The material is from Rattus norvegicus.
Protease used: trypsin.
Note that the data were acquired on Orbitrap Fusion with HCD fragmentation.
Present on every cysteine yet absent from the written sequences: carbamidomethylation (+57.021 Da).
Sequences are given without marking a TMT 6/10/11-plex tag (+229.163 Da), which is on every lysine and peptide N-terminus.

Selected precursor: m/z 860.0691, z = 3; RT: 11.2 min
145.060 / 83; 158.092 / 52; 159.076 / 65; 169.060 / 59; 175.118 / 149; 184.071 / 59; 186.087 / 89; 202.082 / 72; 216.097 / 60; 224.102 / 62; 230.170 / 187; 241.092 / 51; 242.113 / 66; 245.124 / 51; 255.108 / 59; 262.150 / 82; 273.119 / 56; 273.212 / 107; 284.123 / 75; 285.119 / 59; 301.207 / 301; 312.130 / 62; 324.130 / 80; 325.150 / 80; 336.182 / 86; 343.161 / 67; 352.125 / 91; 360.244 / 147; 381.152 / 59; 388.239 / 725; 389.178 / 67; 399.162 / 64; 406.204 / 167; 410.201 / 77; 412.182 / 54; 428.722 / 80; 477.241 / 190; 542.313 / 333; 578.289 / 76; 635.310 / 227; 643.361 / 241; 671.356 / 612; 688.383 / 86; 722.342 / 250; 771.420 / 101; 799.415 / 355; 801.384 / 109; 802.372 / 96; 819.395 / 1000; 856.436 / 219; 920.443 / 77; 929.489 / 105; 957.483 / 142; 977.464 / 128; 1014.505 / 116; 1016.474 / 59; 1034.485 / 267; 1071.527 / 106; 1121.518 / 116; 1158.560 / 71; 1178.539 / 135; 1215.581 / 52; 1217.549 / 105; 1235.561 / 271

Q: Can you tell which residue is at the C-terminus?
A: Arginine (R)

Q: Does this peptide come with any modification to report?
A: None to report.

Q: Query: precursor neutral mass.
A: 2577.185 Da = 3 × (m/z − 1.00728).

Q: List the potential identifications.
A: ASPGEQGTGGSGQGGSGGTPSGTAGSSR
P(correct): 99%

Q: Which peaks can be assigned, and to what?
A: [(819.395, "y9"), (388.239, "b2"), (671.356, "b5"), (799.415, "b6"), (542.313, "b4"), (301.207, "b1"), (1235.561, "y15"), (1034.485, "y12"), (722.342, "y8"), (643.361, "a5"), (635.310, "y7"), (856.436, "b7"), (477.241, "y5"), (230.170, "whole tag"), (406.204, "y4"), (175.118, "y1"), (360.244, "a2"), (957.483, "b8"), (1178.539, "y14"), (977.464, "y11"), (1014.505, "b9"), (1121.518, "y13"), (801.384, "y9-H2O"), (273.212, "a1"), (1071.527, "b10"), (1217.549, "y15-H2O"), (929.489, "a8"), (771.420, "a6"), (802.372, "y9-NH3"), (186.087, "QG internal"), (145.060, "GS internal"), (262.150, "y2"), (920.443, "y10"), (410.201, "y9 2+"), (578.289, "y6"), (284.123, "PGE internal"), (202.082, "GGS internal"), (1158.560, "b11"), (343.161, "GTPS internal"), (389.178, "y4-NH3"), (242.113, "SPG internal"), (159.076, "GT internal"), (224.102, "SPG-H2O internal"), (216.097, "GTG internal"), (184.071, "GGS-H2O internal"), (1016.474, "y12-H2O"), (255.108, "SGQ-H2O internal"), (273.119, "SGQ internal"), (412.182, "PGEQ internal"), (1215.581, "b12"), (158.092, "y1-NH3"), (245.124, "y2-NH3")]

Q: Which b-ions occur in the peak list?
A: b1, b2, b4, b5, b6, b7, b8, b9, b10, b11 and b12.

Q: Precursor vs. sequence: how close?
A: With a calculated m/z of 860.0691, the error comes to 0.0 ppm.

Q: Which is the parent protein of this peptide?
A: SNF-related serine/threonine-protein kinase (Snrk, Q63553), residues 595 to 622.